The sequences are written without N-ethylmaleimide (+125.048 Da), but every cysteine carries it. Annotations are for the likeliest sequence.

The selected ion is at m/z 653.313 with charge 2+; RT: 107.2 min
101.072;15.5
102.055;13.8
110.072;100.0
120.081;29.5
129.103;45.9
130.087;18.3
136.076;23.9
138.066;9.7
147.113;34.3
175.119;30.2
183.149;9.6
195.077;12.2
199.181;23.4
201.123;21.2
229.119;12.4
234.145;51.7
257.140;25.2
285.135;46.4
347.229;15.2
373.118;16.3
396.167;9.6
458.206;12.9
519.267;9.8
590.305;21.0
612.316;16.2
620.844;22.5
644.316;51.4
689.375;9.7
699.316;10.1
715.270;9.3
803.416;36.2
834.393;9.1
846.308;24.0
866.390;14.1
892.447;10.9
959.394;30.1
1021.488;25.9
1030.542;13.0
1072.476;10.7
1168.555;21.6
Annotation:
mz,ion
102.055,imm(E)
110.072,imm(H)
120.081,imm(F)
129.103,y1-H2O
130.087,y1-NH3
147.113,y1
201.123,IS internal
234.145,y2
257.140,a2
285.135,b2
347.229,y3
396.167,b3-H2O
715.270,b6
846.308,b7
892.447,y8
959.394,b8
1021.488,y9
1072.476,b9
1168.555,y10
Ranking:
#1 HFEADDMLISK (prob. 99%)
Elemental formula: C57H88N14O19S
Theoretical neutral mass: 1304.6071 Da
Intensity explained: 59%
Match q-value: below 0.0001
Order not fixed by the main ion series: A4-D6

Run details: Sample from Drosophila melanogaster. Conditions of this sample: strain: S2R+; material: cells; genotype: control knockdown (lacZ dsRNA). Digestion: trypsin. The mass spectrometer used was Q Exactive Plus, with HCD as the fragmentation method.